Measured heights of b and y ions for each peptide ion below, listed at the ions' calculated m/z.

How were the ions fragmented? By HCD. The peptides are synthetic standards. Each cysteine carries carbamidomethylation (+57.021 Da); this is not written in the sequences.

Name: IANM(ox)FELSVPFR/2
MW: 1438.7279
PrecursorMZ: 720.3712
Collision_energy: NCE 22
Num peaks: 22
175.119 3 y1
185.128 4 b2
299.171 7 b3
322.187 2 y2
419.240 100 y3
446.207 11 b4
518.309 16 y4
571.289 2 y9²⁺
593.275 7 b5
605.341 26 y5
628.311 40 y10²⁺
663.829 9 y11²⁺
718.425 19 y6
722.318 11 b6
835.402 8 b7
847.467 17 y7
922.434 4 b8
994.536 17 y8
1021.502 12 b9
1141.571 5 y9
1255.614 4 y10
1326.651 1 y11

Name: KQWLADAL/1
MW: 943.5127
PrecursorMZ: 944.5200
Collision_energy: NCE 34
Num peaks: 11
203.139 14 y2
257.161 49 b2
318.166 5 y3
389.203 12 y4
443.240 100 b3
502.287 6 y5
556.324 79 b4
627.361 74 b5
688.366 22 y6
742.388 61 b6
813.425 36 b7

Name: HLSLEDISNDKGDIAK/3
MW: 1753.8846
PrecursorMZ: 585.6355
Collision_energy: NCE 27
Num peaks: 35
147.113 18 y1
218.150 10 y2
251.150 54 b2
316.192 3 y6²⁺
331.234 18 y3
338.182 4 b3
348.172 2 b6²⁺
373.706 3 y7²⁺
404.714 2 b7²⁺
430.727 5 y8²⁺
448.230 4 b8²⁺
451.266 5 b4
474.243 13 y9²⁺
503.282 9 y5
505.251 2 b9²⁺
530.785 41 y10²⁺
580.309 20 b5
588.299 6 y11²⁺
631.377 6 y6
652.820 7 y12²⁺
695.336 48 b6
709.362 9 y13²⁺
712.836 34 b13²⁺
746.404 6 y7
752.878 100 y14²⁺
769.378 7 b14²⁺
804.897 11 b15²⁺
808.420 16 b7
809.420 42 y15²⁺
860.447 12 y8
895.452 4 b8
947.479 21 y9
1009.495 1 b9
1060.563 2 y10
1124.522 5 b10

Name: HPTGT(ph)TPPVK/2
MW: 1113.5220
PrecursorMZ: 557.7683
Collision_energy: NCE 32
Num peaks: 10
147.113 42 y1
235.119 100 b2
343.234 11 y3
440.287 46 y4
489.239 38 y9²⁺
541.334 18 y5
675.250 15 b6
779.370 6 y7
880.418 16 y8
977.470 27 y9

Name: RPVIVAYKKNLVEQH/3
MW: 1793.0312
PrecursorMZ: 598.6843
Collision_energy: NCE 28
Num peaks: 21
156.077 100 y1
284.135 13 y2
413.178 13 y3
434.238 26 y7²⁺
466.314 4 b4
498.285 9 y8²⁺
512.246 17 y4
528.340 39 b9²⁺
565.382 9 b5
585.361 13 b10²⁺
625.330 9 y5
636.419 22 b6
641.903 22 b11²⁺
691.438 26 b12²⁺
739.373 35 y6
755.959 39 b13²⁺
799.482 35 b7
819.472 9 y14²⁺
819.988 87 b14²⁺
867.468 22 y7
927.577 26 b8

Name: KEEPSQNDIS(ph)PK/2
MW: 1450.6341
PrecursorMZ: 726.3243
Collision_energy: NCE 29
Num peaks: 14
244.166 86 y2
258.145 15 b2
387.187 100 b3
411.164 33 y3
484.240 11 b4
524.248 24 y4
533.234 21 y9²⁺
753.318 18 y6
928.401 83 b8
1041.485 21 b9
1065.461 100 y9
1194.504 10 y10
1305.536 18 b11
1323.546 12 y11

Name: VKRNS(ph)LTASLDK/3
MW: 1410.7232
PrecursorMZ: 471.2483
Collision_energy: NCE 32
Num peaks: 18
147.113 65 y1
231.632 3 y4²⁺
249.661 7 b4²⁺
262.140 78 y2
267.150 3 y5²⁺
317.674 3 y6²⁺
375.224 28 y3
384.272 4 b3
440.226 8 b7²⁺
462.256 84 y4
498.315 21 b4
519.261 7 b9²⁺
533.293 100 y5
592.787 24 y10²⁺
633.316 6 b11²⁺
634.341 91 y6
656.835 29 y11²⁺
747.425 11 y7

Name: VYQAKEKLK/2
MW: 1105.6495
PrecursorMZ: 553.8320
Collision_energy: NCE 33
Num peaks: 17
147.113 40 y1
260.197 21 y2
263.139 36 b2
388.292 18 y3
391.198 21 b3
422.766 26 y7²⁺
462.235 11 b4
504.298 100 y8²⁺
517.334 24 y4
590.330 3 b5
645.429 33 y5
716.466 97 y6
719.372 15 b6
844.525 81 y7
847.467 10 b7
960.551 14 b8
1007.588 25 y8

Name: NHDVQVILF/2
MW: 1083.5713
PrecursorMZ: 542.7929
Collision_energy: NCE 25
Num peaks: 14
166.086 27 y1
252.109 2 b2
279.170 52 y2
297.635 5 b5²⁺
347.169 27 b6²⁺
367.136 2 b3
392.254 2 y3
403.711 36 b7²⁺
460.253 6 b8²⁺
466.204 7 b4
594.263 21 b5
693.331 100 b6
806.416 99 b7
919.500 18 b8

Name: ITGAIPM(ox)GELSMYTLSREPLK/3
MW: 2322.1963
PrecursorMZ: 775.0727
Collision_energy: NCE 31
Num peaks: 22
147.113 14 y1
215.139 35 b2
272.160 21 b3
343.198 80 b4
357.250 16 y3
456.282 8 b5
642.393 6 y5
729.425 13 y6
812.424 10 y14²⁺
842.509 9 y7
885.942 7 y15²⁺
886.434 11 b9
934.468 100 y16²⁺
943.557 17 y8
991.010 6 y17²⁺
1055.040 7 y19²⁺
1105.563 3 y20²⁺
1106.620 18 y9
1237.661 9 y10
1324.693 19 y11
1437.777 7 y12
1623.841 11 y14